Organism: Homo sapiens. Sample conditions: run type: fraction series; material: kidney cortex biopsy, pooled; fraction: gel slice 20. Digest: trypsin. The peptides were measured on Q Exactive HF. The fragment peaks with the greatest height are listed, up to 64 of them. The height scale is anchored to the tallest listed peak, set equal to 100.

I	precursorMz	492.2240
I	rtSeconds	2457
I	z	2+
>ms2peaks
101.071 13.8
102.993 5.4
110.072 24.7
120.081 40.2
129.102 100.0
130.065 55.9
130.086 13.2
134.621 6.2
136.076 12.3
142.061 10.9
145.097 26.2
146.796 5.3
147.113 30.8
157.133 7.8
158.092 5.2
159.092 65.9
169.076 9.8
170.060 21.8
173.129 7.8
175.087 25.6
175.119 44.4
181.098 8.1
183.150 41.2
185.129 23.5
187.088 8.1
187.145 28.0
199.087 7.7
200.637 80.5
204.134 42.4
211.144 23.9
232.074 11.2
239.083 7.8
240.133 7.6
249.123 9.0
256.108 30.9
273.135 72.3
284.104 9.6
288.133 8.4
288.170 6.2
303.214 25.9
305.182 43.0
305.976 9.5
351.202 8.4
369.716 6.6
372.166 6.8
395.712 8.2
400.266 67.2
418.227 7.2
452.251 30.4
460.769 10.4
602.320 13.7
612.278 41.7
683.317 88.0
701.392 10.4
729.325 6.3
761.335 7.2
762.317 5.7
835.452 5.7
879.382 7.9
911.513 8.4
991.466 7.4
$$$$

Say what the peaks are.
147.113 -> y1 +K, 204.134 -> y2 +G, 305.182 -> y3 +T, 452.251 -> y4 +F, 612.278 -> y5 +C[Carbamidomethyl], 683.317 -> y6 +A, 372.166 -> b3 +NWA, 129.102 -> y1-H2O, 130.086 -> y1-NH3, 284.104 -> b2-NH3, 273.135 -> a2, 120.081 -> imm(F), 159.092 -> imm(W)

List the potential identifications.
NWAC[Carbamidomethyl]FTGK - 99%

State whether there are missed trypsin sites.
The peptide contains none.

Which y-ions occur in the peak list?
y1, y2, y3, y4, y5 and y6.